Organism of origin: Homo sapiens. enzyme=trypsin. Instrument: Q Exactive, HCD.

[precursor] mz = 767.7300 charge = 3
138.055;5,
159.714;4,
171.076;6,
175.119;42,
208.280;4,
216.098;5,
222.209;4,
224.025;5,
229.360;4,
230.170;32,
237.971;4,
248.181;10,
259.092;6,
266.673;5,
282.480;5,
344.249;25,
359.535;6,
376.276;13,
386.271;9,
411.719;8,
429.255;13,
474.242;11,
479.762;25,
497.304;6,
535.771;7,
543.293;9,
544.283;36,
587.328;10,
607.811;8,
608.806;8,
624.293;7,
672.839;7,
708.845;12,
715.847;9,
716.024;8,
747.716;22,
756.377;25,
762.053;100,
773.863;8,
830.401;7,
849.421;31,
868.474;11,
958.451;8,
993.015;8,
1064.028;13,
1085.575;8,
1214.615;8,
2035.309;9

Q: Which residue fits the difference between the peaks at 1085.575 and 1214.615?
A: The spacing of 129.040 matches glutamate (E), whose residue mass is 129.043.

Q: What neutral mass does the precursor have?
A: First m/z − 1.00728, then × 3: 2300.168 Da.

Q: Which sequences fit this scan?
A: [+229.1629]-RQLEEAEEESQRINANR
Est. probability: 99%

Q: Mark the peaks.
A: 762.05: prec-NH3(3+) | 175.12: y1 | 544.28: y9(2+) | 230.17: cleaved tag | 849.42: b12-NH3(2+) | 479.76: y8(2+) | 1064.03: b16(2+) | 708.85: y12(2+) | 868.47: b5-NH3 | 474.24: y4 | 587.33: y5 | 386.27: b1 | 543.29: b7(2+) | 715.85: b10(2+) | 1085.58: b7 | 958.45: y16(2+) | 607.81: b8(2+) | 608.81: y10(2+) | 1214.62: b8 | 535.77: y9-NH3(2+) | 497.30: b2-NH3 | 259.09: int. EE | 216.10: int. SQ

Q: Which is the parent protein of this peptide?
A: Myosin-11 (MYH11, P35749), residues 1884 to 1900.

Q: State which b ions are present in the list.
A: b1, b7, b8, b10 and b16.

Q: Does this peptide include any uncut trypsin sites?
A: Missed after R1 and R12; count 2.

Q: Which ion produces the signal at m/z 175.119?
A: Ion y1 is the peak at m/z 175.119: the last residue (R), charge 1+.